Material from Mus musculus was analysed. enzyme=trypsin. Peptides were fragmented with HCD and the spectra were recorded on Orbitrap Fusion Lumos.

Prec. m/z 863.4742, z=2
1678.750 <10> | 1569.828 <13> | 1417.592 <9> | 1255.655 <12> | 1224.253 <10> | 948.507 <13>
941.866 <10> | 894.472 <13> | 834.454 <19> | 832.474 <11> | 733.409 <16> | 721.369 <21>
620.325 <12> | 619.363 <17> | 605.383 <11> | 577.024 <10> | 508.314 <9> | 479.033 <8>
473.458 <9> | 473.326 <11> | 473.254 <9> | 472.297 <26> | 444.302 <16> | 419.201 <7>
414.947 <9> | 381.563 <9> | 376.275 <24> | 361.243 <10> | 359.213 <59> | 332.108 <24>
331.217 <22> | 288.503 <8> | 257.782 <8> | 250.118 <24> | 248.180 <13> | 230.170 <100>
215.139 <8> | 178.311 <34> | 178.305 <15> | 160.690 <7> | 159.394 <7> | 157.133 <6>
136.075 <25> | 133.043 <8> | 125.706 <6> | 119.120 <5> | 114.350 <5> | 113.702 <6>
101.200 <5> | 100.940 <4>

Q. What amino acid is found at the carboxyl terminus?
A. It is lysine (K).

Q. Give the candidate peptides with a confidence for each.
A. [TMT6plex]-EIFNVDSSQTK[TMT6plex] [99%]

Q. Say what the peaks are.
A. 230.170 [whole tag], 331.217 [a1], 359.213 [b1], 376.275 [y1], 444.302 [a2], 472.297 [b2], 605.383 [y3], 619.363 [b3], 733.409 [b4], 832.474 [b5], 894.472 [y6]

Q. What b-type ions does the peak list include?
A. b1, b2, b3, b4 and b5.